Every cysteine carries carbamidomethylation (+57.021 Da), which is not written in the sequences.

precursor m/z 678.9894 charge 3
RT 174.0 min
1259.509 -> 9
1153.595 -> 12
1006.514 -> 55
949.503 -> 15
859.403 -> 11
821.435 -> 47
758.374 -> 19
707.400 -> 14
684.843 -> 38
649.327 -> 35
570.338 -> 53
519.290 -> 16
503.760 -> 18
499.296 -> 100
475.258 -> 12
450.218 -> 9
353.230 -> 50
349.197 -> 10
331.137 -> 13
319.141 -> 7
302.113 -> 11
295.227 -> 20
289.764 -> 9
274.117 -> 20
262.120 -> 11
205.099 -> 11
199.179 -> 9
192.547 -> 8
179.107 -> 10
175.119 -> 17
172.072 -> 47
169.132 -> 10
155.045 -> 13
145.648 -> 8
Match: GNFGGSFAGSFGGAGGHAPGVAR
Assignment confidence: confident, 99%
Alternatives: none
PTMs: none
Molecular formula: C89H127N29O27
Precursor mass error: +0.4 ppm
Intensity explained: 71%
Bond coverage: 13 of 22
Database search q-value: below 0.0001
Source protein: Heterogeneous nuclear ribonucleoprotein M (Hnrnpm, Q9D0E1)
Position in protein: 627-649
Observed mass: 2033.946 Da
Order taken from the database: G1-N2, G4-S6, G9-S10, G13-A14, P19-A22
Matched peaks:
mz,ion
499.296,y5
1006.514,y12
570.338,y6
172.072,b2
821.435,y9
684.843,y16++
649.327,y15++
758.374,y17++
503.760,y12++
175.119,y1
949.503,y11
707.400,y7
155.045,b2-NH3
1153.595,y13
475.258,y11++
302.113,b3-NH3
205.099,int. FG
262.120,int. NF
319.141,b3

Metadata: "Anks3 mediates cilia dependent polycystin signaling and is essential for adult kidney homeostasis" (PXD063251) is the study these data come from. Organism(s): Mus musculus. Recorded for this sample: strain: Pkd1 flox/flox; Pax8rtTA; TetOCre; material: primary kidney cell culture; extract: anti-Anks3 immunoprecipitate, 75 kDa gel band. The enzyme used for digestion was trypsin. Spectra were acquired on Q Exactive Plus.